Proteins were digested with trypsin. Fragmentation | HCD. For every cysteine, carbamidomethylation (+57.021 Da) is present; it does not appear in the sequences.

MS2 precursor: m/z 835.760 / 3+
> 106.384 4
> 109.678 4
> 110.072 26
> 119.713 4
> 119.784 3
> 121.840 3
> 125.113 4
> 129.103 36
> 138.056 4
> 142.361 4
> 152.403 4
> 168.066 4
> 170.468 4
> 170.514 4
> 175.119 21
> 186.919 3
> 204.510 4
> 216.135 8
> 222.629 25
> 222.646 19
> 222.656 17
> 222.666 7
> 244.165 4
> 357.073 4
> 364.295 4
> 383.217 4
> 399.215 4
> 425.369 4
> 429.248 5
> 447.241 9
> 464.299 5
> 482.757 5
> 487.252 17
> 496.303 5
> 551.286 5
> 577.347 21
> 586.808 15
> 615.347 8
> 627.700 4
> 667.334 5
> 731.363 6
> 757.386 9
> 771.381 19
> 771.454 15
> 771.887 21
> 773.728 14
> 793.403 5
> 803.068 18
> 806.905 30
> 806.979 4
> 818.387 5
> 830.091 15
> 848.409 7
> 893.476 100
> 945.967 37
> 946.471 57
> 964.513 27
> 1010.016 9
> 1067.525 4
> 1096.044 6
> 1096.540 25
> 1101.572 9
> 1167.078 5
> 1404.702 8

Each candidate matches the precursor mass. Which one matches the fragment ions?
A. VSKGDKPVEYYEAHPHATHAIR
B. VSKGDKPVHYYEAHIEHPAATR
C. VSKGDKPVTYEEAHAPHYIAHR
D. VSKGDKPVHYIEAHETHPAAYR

It's C: VSKGDKPVTYEEAHAPHYIAHR. The number of matched b and y ions is 8 for A, 7 for B, 20 for C and 7 for D.

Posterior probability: 0.99
Peaks accounted for:
110.072: imm(H)
175.119: y1
216.135: int SK
383.217: y3
429.248: int KGDK
447.241: y7++
482.757: y8++
487.252: b5
496.303: y4
551.286: y9++
586.808: y10++
615.347: b6
667.334: b12++
771.381: b14++
771.887: b14++ isotope
773.728: y20+++
806.905: b15++
830.091: p-NH3+++
893.476: y7
945.967: y16++
946.471: y16++ isotope
964.513: y8
1010.016: y17++
1067.525: y18++
1096.044: y19++
1101.572: y9
1404.702: b13